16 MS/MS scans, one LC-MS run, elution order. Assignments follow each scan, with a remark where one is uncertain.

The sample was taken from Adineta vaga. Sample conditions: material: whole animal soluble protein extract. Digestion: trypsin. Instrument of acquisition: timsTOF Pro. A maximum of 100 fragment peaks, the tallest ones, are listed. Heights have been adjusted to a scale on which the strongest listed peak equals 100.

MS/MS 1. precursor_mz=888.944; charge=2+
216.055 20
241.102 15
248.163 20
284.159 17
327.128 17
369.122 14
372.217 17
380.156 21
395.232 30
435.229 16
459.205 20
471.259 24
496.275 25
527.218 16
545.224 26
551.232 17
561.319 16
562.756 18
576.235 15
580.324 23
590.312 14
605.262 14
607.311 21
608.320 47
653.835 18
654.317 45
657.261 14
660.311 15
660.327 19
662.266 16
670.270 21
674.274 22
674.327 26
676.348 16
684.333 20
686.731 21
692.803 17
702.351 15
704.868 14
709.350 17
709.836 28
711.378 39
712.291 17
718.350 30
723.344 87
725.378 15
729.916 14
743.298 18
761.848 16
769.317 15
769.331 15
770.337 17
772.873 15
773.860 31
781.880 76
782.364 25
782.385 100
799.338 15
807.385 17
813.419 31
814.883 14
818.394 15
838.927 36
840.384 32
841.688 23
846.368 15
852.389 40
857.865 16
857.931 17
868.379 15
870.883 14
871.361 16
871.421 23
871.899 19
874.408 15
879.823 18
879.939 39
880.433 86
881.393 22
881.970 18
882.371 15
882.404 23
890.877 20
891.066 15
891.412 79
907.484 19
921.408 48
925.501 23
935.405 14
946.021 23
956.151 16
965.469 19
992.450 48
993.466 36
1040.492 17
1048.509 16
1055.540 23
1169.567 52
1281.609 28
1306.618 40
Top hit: unassigned

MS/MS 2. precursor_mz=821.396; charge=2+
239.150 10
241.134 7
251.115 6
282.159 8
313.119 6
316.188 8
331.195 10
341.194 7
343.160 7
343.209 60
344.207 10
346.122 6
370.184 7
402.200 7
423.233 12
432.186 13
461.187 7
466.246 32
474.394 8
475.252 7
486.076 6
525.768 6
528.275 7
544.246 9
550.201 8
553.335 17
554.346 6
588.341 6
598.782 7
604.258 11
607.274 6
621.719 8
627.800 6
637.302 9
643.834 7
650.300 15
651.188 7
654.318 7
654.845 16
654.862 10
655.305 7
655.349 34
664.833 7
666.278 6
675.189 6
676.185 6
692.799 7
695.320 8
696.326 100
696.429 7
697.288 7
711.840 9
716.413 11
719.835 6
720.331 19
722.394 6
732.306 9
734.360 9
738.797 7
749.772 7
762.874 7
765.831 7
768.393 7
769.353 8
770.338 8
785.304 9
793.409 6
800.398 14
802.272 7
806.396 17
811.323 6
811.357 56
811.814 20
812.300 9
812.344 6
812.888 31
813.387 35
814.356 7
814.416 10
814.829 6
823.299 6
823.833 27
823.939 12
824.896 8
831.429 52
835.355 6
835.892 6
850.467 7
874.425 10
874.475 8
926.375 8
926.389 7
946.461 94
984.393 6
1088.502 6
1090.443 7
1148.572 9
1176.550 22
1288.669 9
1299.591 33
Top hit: SVRPLYDDSE[Methyl]YQR
Confidence: good, 90%
Ion assignments: 466.25 -> y3, 696.33 -> y5, 811.36 -> y6, 926.39 -> y7, 1299.59 -> y10, 650.30 -> y10²⁺, 343.21 -> b3, 553.34 -> b5, 716.41 -> b6, 831.43 -> b7, 946.46 -> b8, 1176.55 -> b10, 719.84 -> y11-NH3²⁺, 769.35 -> y12-NH3²⁺, 423.23 -> b4-NH3, 814.42 -> b7-NH3, 812.89 -> prec-NH3²⁺, 346.12 -> internal DSE[Methyl], 604.26 -> internal PLYDD, 813.39 -> prec-NH3²⁺ 13C

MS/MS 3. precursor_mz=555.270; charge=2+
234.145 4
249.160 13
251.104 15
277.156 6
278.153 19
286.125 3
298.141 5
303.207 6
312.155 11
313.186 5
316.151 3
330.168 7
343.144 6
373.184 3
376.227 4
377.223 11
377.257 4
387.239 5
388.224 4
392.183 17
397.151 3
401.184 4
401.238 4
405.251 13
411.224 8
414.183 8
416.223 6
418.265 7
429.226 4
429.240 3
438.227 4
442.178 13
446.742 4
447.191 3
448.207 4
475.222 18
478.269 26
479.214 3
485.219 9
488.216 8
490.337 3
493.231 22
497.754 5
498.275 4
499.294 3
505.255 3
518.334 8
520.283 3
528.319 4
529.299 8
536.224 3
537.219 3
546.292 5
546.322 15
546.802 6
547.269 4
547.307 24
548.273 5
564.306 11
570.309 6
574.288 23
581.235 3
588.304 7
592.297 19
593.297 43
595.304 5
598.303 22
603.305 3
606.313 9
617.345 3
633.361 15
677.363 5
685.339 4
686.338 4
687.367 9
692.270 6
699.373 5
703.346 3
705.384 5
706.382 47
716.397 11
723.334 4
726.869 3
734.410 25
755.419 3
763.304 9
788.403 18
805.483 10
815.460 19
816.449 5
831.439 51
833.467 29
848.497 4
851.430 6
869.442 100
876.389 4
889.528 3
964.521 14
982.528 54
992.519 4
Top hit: DYAT[Dehydrated]MQALSK
Confidence: tentative, 40%
Ion assignments: 234.15 -> y2, 418.27 -> y4, 546.32 -> y5, 677.36 -> y6, 831.44 -> y8, 416.22 -> y8²⁺, 497.75 -> y9²⁺, 692.27 -> b6, 763.30 -> b7, 876.39 -> b8, 401.24 -> y4-NH3, 528.32 -> y5-H2O, 529.30 -> y5-NH3, 251.10 -> a2

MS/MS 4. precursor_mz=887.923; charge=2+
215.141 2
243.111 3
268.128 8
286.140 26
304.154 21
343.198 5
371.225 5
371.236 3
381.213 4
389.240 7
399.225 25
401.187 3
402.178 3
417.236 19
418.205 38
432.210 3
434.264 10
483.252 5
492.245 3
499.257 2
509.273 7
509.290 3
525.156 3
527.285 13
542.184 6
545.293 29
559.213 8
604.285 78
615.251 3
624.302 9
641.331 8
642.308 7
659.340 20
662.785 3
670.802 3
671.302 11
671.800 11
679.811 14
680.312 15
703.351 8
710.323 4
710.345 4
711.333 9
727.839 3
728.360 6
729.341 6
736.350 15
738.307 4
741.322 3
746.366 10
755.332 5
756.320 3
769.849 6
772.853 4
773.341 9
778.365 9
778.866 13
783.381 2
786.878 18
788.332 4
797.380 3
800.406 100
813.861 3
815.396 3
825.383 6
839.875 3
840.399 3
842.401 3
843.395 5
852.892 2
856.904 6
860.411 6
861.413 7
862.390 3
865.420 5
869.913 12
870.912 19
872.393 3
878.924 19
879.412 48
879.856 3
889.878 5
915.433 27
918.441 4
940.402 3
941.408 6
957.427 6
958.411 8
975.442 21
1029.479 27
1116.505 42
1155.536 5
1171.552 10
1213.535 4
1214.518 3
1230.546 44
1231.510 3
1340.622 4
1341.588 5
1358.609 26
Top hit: TTTIQNSNDPVWNER
Confidence: fair, 75%
Ion assignments: 418.21 -> y3, 604.29 -> y4, 703.35 -> y5, 800.41 -> y6, 915.43 -> y7, 1029.48 -> y8, 1116.51 -> y9, 1230.55 -> y10, 1358.61 -> y11, 679.81 -> y11²⁺, 736.35 -> y12²⁺, 786.88 -> y13²⁺, 304.15 -> b3, 417.24 -> b4, 545.29 -> b5, 659.34 -> b6, 746.37 -> b7, 860.41 -> b8, 975.44 -> b9, 1171.55 -> b11, 783.38 -> y6-NH3, 1213.54 -> y10-NH3, 1341.59 -> y11-NH3, 670.80 -> y11-H2O²⁺, 671.30 -> y11-NH3²⁺, 727.84 -> y12-NH3²⁺, 778.37 -> y13-NH3²⁺, 286.14 -> b3-H2O, 399.23 -> b4-H2O, 527.29 -> b5-H2O, 641.33 -> b6-H2O, 642.31 -> b6-NH3, 728.36 -> b7-H2O, 729.34 -> b7-NH3, 842.40 -> b8-H2O, 843.40 -> b8-NH3, 957.43 -> b9-H2O, 958.41 -> b9-NH3, 1340.62 -> b12-NH3, 389.24 -> a4, 878.92 -> prec-H2O²⁺, 879.41 -> prec-NH3²⁺, 215.14 -> internal TI, 243.11 -> internal QN, 343.20 -> internal TIQ, 671.80 -> y11-NH3²⁺ 13C, 680.31 -> y11²⁺ 13C, 778.87 -> y13-NH3²⁺ 13C

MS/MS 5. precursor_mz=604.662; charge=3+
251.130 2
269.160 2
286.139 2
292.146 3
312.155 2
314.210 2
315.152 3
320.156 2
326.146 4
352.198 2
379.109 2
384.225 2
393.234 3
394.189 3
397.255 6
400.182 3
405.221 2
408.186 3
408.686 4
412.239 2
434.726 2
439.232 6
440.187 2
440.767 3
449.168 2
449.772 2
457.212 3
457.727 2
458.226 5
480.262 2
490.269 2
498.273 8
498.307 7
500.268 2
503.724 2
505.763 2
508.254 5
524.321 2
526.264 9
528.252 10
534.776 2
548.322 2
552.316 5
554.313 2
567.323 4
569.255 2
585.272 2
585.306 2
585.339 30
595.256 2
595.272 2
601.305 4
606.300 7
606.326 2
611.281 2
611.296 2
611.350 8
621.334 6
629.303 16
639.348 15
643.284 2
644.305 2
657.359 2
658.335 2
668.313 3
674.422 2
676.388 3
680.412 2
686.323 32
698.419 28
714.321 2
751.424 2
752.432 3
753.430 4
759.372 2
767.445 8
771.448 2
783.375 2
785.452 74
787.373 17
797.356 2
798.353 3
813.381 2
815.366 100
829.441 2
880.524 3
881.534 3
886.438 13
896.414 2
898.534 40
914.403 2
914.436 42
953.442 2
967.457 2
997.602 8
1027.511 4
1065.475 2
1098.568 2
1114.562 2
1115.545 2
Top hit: GRNEATGEVLSLQGHLK isolated at M+3
Confidence: good, 95%
Ion assignments: 397.26 -> y3, 457.21 -> b4, 528.25 -> b5, 629.30 -> b6, 315.15 -> b6²⁺, 686.32 -> b7, 815.37 -> b8, 408.19 -> b8²⁺, 914.44 -> b9, 457.73 -> b9²⁺, 1027.51 -> b10, 1114.56 -> b11, 440.19 -> b4-NH3, 611.30 -> b6-H2O, 668.31 -> b7-H2O, 797.36 -> b8-H2O, 798.35 -> b8-NH3, 896.41 -> b9-H2O, 601.31 -> a6, 787.37 -> a8, 886.44 -> a9, 286.14 -> internal GEV, 314.21 -> internal LSL, 408.69 -> b8²⁺ 13C, 458.23 -> b9²⁺ 13C

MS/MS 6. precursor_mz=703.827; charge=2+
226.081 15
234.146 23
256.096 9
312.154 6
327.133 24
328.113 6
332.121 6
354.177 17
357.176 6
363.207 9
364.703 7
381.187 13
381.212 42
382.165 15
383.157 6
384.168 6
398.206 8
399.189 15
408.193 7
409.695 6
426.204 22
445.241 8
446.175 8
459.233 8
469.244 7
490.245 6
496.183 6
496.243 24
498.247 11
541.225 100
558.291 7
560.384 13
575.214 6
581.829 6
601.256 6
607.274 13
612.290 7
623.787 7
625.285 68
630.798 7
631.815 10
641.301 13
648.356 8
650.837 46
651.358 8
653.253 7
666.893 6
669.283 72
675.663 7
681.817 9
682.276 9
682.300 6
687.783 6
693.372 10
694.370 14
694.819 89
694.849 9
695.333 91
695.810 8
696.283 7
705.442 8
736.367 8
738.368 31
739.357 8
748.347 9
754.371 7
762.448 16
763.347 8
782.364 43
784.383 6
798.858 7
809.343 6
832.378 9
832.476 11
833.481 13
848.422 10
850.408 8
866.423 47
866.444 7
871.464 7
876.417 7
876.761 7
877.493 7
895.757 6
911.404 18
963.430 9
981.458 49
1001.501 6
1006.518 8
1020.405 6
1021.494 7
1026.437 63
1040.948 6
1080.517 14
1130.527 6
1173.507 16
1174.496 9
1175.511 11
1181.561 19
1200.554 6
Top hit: QD[Dehydrated]TVDQLEDFSK
Confidence: fair, 75%
Runners-up: QDT[Dehydrated]VDQLEDFSK, speculative, 15%
These differ only in where the modification sits.
Ion assignments, taking the likeliest candidate: 234.15 -> y2, 381.21 -> y3, 496.24 -> y4, 625.29 -> y5, 738.37 -> y6, 866.42 -> y7, 981.46 -> y8, 1080.52 -> y9, 1181.56 -> y10, 226.08 -> b2, 327.13 -> b3, 426.20 -> b4, 541.23 -> b5, 669.28 -> b6, 782.36 -> b7, 911.40 -> b8, 1026.44 -> b9, 1173.51 -> b10, 363.21 -> y3-H2O, 607.27 -> y5-H2O, 848.42 -> y7-H2O, 963.43 -> y8-H2O, 630.80 -> y11-H2O²⁺, 408.19 -> b4-H2O, 398.21 -> a4, 754.37 -> a7, 694.82 -> prec-H2O²⁺, 357.18 -> internal DQL

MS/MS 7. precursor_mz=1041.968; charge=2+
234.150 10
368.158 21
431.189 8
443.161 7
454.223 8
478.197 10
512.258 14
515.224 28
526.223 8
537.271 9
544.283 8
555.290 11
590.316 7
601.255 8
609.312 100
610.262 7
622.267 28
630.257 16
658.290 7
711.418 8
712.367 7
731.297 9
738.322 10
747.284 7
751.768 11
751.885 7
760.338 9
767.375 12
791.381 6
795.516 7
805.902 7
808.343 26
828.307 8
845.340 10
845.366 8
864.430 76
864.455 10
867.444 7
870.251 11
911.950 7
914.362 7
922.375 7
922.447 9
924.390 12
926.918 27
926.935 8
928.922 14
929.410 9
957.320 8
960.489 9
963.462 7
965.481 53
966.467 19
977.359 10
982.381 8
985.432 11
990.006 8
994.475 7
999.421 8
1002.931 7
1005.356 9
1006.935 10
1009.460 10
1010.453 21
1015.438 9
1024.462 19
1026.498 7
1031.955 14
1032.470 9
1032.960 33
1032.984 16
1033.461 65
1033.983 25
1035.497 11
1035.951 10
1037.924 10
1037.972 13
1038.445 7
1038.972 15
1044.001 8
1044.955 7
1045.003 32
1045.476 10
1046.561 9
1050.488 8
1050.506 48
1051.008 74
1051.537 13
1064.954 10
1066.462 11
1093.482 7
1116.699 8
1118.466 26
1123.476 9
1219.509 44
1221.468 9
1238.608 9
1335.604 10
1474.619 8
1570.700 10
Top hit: unassigned

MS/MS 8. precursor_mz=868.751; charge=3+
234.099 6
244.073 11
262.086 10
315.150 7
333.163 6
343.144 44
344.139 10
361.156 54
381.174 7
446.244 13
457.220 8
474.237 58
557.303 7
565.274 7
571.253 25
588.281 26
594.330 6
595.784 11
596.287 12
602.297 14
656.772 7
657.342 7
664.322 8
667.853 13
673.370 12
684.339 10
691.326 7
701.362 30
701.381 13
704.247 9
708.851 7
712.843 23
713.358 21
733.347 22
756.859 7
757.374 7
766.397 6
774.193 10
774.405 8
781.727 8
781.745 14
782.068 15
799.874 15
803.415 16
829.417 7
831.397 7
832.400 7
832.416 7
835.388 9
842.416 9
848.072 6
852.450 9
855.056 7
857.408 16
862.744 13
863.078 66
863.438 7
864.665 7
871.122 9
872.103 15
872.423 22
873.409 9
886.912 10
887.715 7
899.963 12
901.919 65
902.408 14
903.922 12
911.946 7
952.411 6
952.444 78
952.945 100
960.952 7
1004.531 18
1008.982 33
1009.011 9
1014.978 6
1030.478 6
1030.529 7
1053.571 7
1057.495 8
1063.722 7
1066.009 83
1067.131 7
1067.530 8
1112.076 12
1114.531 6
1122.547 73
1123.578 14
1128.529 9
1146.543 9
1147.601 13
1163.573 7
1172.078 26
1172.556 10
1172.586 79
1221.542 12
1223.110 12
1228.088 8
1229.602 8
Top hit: unidentified

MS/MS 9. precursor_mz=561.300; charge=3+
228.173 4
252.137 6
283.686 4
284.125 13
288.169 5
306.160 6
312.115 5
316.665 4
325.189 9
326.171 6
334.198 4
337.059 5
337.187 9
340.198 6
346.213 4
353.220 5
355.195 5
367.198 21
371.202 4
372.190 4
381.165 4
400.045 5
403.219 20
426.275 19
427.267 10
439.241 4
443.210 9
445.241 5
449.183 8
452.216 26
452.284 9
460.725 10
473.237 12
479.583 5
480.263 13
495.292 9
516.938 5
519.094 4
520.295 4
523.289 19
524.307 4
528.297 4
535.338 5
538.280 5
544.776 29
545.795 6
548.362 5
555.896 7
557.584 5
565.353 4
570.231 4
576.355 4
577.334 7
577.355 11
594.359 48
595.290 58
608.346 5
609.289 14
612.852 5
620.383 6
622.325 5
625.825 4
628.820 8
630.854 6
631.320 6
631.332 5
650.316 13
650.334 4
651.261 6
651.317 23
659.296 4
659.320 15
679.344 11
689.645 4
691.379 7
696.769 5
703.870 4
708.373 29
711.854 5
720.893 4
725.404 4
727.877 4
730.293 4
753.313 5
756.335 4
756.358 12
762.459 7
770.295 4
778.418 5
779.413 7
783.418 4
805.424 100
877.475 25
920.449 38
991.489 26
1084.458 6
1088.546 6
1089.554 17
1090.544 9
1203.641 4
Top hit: unidentified

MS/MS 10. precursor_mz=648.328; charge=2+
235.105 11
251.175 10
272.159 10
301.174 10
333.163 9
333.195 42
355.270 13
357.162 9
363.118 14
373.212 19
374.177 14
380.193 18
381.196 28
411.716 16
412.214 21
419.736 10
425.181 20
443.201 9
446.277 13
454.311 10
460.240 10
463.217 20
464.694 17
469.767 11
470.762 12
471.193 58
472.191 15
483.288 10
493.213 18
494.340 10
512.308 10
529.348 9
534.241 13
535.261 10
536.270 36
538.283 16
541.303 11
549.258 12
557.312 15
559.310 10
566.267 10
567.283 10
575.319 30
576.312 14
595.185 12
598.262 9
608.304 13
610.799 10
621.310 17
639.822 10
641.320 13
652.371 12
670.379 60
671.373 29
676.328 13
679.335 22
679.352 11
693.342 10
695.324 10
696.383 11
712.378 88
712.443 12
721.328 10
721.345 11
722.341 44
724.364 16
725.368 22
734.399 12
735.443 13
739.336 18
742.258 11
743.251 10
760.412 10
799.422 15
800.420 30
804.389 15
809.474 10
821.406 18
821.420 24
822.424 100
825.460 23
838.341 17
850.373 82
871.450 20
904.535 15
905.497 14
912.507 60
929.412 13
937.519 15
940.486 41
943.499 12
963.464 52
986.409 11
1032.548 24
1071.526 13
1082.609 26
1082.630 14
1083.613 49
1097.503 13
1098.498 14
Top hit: EIMN[Ammonia-loss]IHELWK
Confidence: good, 85%
Ion assignments: 333.20 -> y2, 446.28 -> y3, 575.32 -> y4, 712.38 -> y5, 825.46 -> y6, 374.18 -> b3, 471.19 -> b4, 721.33 -> b6, 850.37 -> b7, 963.46 -> b8, 557.31 -> y4-H2O, 566.27 -> b5-H2O, 693.34 -> a6, 639.82 -> prec-NH3²⁺, 380.19 -> internal IHE

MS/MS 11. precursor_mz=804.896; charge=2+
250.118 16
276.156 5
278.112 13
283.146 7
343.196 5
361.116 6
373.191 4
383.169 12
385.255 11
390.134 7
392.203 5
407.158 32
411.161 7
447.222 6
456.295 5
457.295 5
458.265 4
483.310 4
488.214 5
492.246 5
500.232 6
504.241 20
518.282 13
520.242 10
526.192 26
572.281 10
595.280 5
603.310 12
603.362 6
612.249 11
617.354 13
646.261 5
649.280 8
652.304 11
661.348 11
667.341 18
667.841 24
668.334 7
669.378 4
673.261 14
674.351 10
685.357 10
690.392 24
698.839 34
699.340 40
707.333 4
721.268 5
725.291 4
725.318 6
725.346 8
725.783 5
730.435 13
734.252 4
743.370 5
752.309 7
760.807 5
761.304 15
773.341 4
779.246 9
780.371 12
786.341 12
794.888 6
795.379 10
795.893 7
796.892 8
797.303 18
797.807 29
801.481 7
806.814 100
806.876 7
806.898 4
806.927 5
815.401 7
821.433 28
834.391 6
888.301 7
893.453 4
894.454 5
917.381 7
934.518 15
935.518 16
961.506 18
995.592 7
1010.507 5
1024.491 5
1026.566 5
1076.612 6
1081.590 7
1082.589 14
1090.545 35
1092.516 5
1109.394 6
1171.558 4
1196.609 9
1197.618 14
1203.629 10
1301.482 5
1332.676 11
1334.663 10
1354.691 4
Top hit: ASDHDFLMSFAPLR isolated at M+2
Confidence: firm, 99%
Ion assignments: 385.26 -> y3, 456.30 -> y4, 603.36 -> y5, 690.39 -> y6, 821.43 -> y7, 934.52 -> y8, 1081.59 -> y9, 1196.61 -> y10, 667.34 -> y11²⁺, 411.16 -> b4, 526.19 -> b5, 673.26 -> b6, 786.34 -> b7, 917.38 -> b8, 383.17 -> a4, 794.89 -> prec-H2O²⁺, 795.38 -> prec-NH3²⁺, 667.84 -> y11²⁺ 13C, 935.52 -> y8 13C, 1082.59 -> y9 13C, 1197.62 -> y10 13C

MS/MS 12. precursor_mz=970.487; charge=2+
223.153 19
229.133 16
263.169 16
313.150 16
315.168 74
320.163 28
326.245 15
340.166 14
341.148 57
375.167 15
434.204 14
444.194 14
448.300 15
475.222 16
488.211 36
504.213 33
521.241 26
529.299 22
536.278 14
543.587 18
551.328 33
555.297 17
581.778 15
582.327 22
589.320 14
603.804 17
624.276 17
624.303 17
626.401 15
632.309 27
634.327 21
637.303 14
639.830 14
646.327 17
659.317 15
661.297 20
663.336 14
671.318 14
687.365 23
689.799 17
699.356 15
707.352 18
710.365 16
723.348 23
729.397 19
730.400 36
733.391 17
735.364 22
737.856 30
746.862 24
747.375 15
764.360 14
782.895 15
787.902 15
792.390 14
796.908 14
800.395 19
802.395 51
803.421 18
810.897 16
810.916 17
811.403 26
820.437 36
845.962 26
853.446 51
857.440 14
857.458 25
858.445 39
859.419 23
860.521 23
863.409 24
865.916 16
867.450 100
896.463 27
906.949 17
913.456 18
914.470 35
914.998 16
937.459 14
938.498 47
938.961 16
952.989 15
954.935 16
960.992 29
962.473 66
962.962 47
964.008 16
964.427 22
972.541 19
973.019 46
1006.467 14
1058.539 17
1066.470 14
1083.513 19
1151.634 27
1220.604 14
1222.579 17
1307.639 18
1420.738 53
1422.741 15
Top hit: LKPNEFQGGSFTISNLGM
Confidence: firm, 99%
Ion assignments: 320.16 -> y3, 434.20 -> y4, 521.24 -> y5, 634.33 -> y6, 735.36 -> y7, 1083.51 -> y11, 582.33 -> b5, 729.40 -> b6, 857.46 -> b7, 914.47 -> b8, 1058.54 -> b10, 710.37 -> b13²⁺, 810.90 -> b15²⁺, 867.45 -> b16²⁺, 504.21 -> y5-NH3, 1066.47 -> y11-NH3, 896.46 -> b8-H2O, 802.40 -> b15-NH3²⁺, 858.45 -> b16-H2O²⁺, 315.17 -> internal ISN, 341.15 -> internal PNE, 488.21 -> internal PNEF, 811.40 -> b15²⁺ 13C

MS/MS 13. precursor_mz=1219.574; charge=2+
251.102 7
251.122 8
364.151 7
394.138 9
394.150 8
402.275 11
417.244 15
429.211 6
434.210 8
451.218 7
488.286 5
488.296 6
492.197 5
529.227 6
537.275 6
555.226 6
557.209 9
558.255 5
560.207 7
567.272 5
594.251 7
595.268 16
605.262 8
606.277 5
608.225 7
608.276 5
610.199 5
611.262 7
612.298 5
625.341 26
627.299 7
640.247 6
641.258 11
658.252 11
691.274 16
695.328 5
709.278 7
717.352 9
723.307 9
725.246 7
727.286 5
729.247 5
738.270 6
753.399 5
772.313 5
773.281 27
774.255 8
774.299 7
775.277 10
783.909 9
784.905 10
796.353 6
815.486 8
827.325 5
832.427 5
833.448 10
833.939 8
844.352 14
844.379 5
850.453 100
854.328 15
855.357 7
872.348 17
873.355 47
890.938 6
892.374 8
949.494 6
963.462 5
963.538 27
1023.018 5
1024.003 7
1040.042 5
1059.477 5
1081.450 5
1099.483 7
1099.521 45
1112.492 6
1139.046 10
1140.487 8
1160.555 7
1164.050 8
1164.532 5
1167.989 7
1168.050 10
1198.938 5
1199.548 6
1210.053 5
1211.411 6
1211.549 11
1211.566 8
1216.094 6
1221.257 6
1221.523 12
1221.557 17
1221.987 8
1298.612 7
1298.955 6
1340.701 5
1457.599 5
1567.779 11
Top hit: MFDYTDVPEEFVLPGAHAIER isolated at M+2
Confidence: good, 90%
Ion assignments: 417.24 -> y3, 488.29 -> y4, 625.34 -> y5, 753.40 -> y7, 850.45 -> y8, 963.54 -> y9, 394.14 -> b3, 557.21 -> b4, 658.25 -> b5, 773.28 -> b6, 872.35 -> b7, 640.25 -> b5-H2O, 854.33 -> b7-H2O, 251.12 -> a2, 844.35 -> a7, 1210.05 -> prec-NH3²⁺, 873.36 -> b7 13C

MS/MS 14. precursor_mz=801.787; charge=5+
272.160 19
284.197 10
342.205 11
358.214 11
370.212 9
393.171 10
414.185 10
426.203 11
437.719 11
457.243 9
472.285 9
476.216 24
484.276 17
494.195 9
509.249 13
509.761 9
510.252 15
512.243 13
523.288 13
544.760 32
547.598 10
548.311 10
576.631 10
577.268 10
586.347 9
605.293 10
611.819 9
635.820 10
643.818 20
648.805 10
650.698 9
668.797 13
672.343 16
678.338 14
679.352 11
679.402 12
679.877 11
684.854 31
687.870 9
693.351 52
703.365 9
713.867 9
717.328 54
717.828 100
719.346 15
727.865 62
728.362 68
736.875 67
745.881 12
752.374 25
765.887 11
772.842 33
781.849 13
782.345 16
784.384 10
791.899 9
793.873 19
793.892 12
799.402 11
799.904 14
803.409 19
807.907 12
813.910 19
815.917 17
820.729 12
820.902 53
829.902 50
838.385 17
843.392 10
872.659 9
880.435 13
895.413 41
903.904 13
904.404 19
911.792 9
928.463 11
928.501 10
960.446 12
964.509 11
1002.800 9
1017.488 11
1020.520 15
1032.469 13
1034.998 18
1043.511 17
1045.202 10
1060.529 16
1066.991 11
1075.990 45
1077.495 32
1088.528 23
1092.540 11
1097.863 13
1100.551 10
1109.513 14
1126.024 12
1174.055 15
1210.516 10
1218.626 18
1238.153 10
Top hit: RLQDYGFHAPTVSWPVAGSLM[Oxidation]IEPTESEDKS[Formyl]ELDR
Confidence: speculative, 15%
Runners-up: RLQDYGFHAPTVSWPVAGSLM[Oxidation]IEPTES[Formyl]EDKSELDR, speculative, 15%; RLQDYGFHAPTVSWPVAGSLM[Oxidation]IEPT[Formyl]ESEDKSELDR, speculative, 10%
These differ only in where the modification sits.
Ion assignments, taking the likeliest candidate: 668.80 -> y11²⁺, 717.33 -> y12²⁺, 781.85 -> y13²⁺, 838.39 -> y14²⁺, 1075.99 -> y19²⁺, 1174.06 -> y21²⁺, 880.44 -> b7, 1017.49 -> b8, 509.25 -> b8²⁺, 1088.53 -> b9, 544.76 -> b9²⁺, 643.82 -> b11²⁺, 693.35 -> b12²⁺, 736.88 -> b13²⁺, 829.90 -> b14²⁺, 728.36 -> b20³⁺, 1077.50 -> b29³⁺, 772.84 -> y13-H2O²⁺, 1066.99 -> y19-H2O²⁺, 727.87 -> b13-H2O²⁺, 820.90 -> b14-H2O²⁺, 1060.53 -> a9, 782.35 -> y13²⁺ 13C

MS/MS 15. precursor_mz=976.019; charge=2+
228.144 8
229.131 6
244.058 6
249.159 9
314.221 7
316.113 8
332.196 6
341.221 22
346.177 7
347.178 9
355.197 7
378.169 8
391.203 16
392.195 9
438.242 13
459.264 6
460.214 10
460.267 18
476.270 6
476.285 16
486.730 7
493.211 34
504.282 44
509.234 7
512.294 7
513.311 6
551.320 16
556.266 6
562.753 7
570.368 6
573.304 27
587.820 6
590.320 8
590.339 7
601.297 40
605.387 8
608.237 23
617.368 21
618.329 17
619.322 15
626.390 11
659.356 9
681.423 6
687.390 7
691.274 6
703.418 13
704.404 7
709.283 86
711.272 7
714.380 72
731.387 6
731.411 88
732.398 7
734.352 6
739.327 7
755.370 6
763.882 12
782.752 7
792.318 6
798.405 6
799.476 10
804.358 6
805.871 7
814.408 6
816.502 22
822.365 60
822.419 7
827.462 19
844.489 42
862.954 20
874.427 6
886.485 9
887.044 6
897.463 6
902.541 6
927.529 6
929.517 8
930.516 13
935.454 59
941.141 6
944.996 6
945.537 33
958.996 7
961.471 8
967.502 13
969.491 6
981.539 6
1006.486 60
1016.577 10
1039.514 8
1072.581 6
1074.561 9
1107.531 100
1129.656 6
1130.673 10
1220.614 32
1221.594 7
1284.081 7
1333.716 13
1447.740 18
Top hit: no reliable match

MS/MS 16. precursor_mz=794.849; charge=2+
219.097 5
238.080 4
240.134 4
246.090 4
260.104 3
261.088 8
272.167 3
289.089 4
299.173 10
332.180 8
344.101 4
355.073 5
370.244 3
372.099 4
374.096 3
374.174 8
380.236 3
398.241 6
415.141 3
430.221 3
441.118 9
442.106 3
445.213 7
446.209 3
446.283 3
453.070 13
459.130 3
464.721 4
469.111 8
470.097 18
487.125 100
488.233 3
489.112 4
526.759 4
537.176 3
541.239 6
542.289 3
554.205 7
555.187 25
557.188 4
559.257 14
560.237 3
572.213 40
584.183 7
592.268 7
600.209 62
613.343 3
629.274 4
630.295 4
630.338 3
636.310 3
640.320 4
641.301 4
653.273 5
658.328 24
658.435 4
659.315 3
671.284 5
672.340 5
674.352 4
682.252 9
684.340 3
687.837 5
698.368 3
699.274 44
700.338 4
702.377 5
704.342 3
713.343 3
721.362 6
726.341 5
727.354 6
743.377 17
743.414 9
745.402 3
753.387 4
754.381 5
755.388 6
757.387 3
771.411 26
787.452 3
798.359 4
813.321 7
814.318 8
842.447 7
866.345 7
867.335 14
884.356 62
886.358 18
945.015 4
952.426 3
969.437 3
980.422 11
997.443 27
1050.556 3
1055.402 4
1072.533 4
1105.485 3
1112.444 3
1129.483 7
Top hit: C[Carbamidomethyl]N[Ammonia-loss]NDIVNAIMELAE
Confidence: speculative, 35%
Runners-up: C[Carbamidomethyl]NN[Ammonia-loss]DIVNAIMELAE, speculative, 35%
These differ only in where the modification sits.
Ion assignments, taking the likeliest candidate: 219.10 -> y2, 332.18 -> y3, 592.27 -> y5, 372.10 -> b3, 487.13 -> b4, 600.21 -> b5, 699.27 -> b6, 813.32 -> b7, 884.36 -> b8, 997.44 -> b9, 355.07 -> b3-NH3, 469.11 -> b4-H2O, 470.10 -> b4-NH3, 682.25 -> b6-NH3, 866.35 -> b8-H2O, 867.34 -> b8-NH3, 980.42 -> b9-NH3, 344.10 -> a3, 459.13 -> a4, 572.21 -> a5, 671.28 -> a6, 261.09 -> internal ME, 299.17 -> internal NAI, 374.17 -> internal IME, 398.24 -> internal IVNA, 445.21 -> internal AIME